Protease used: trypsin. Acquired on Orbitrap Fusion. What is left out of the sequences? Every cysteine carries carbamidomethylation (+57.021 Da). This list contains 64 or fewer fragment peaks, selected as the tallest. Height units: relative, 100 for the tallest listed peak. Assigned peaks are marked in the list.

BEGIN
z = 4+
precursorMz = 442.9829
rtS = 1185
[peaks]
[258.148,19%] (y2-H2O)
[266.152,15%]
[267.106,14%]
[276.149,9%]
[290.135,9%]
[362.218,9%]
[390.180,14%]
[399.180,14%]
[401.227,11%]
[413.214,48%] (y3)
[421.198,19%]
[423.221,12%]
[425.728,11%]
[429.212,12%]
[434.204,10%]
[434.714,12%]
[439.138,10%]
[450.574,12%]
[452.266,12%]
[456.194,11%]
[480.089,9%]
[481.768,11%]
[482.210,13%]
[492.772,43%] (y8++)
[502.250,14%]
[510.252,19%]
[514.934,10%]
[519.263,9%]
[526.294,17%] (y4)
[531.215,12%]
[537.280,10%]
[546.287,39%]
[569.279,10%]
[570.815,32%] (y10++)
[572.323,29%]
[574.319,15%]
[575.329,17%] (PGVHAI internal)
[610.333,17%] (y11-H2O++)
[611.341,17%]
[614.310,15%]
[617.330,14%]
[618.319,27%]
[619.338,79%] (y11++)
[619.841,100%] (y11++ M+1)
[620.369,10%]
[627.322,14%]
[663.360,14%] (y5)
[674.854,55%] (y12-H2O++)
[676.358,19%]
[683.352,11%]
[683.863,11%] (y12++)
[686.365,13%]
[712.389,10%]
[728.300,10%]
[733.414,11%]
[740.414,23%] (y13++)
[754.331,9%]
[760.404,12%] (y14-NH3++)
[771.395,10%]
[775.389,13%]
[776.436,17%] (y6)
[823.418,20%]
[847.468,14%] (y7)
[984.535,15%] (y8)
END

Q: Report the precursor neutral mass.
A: (m/z − 1.00728) × 4 = 1767.902 Da.

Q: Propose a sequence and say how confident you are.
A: MTGLEPGVHAIHIHEK (confidence 0.99)

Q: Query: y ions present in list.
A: y3, y4, y5, y6, y7, y8, y10, y11, y12 and y13.